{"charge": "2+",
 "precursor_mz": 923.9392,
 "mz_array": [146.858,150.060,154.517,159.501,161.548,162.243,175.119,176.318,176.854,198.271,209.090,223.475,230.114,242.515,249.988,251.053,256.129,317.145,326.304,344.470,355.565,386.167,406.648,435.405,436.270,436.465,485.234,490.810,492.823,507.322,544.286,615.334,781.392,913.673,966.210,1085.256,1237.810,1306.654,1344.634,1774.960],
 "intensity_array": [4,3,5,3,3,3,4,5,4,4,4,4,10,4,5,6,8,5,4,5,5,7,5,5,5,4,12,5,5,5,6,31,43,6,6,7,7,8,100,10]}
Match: TQSSVPAPDDAYPEIEK - high
Modified residues: none
Elemental formula: C80H123N19O31
Precursor mass error: +0.3 ppm
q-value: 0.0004
Protein match: Securin (Pttg1, Q9CQJ7)
Protein's organism: Mus musculus
Residues the ladder does not order: T1-Q2, S4-V5, P6-Y12, P13-K17
Peak identities:
615.334	y5
1344.634	y12
230.114	b2
317.145	b3
386.167	b4-H2O
485.234	b5-H2O

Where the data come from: The sample analysed here came from Mus musculus. Cleavage enzyme: trypsin. Instrument used: Q Exactive HF. The software merged each recognised isotope cluster into one peak at charge 1.